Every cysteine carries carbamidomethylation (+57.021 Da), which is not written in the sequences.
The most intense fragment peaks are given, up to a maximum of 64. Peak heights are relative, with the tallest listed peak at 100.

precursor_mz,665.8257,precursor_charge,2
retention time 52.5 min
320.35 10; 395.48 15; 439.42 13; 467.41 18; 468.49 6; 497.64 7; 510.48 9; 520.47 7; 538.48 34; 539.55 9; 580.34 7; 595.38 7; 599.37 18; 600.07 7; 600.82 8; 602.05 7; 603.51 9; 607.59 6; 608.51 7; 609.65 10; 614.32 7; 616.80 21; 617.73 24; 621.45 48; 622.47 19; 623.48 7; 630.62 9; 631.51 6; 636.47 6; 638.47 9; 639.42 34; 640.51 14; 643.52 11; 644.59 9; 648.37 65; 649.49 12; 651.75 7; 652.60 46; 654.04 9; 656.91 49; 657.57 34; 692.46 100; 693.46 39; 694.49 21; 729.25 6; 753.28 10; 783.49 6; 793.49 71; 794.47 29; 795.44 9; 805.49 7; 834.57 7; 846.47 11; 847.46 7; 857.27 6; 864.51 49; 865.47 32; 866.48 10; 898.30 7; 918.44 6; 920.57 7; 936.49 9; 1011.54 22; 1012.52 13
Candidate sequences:
1. N(deam)GFFATPTVYGR, probability 90%
Modified residues: deamidation on N1 | Intensity explained: 59% | Bonds covered: 7 of 11 | Precursor neutral mass: 1329.637 Da | Order not shown by the fragments: G2-F3, T8-V9, Y10-R12
Labelled peaks: b3 = 320.35; y3 = 395.48; a4 = 439.42; b4 = 467.41; b4 iso1 = 468.49; a5 = 510.48; b5-H2O = 520.47; b5 = 538.48; b5 iso1 = 539.55; y5 = 595.38; y11^2 = 608.51; b6-H2O = 621.45; b6-H2O iso1 = 622.47; b6 = 639.42; b6 iso1 = 640.51; parent-H2O^2 = 656.91; y6 = 692.46; y6 iso1 = 693.46; y7 = 793.49; y7 iso1 = 794.47; y8-H2O = 846.47; y8 = 864.51; y8 iso1 = 865.47; b9-H2O = 918.44; b9 = 936.49; y9 = 1011.54; y9 iso1 = 1012.52

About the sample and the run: The specimen is from Chlamydomonas reinhardtii. Conditions of this sample: run type: fraction series; material: whole cells; fraction: 50. The digesting enzyme was trypsin. The peptide ions were fragmented by CID. The fragment scans are low resolution (about ±0.5 m/z).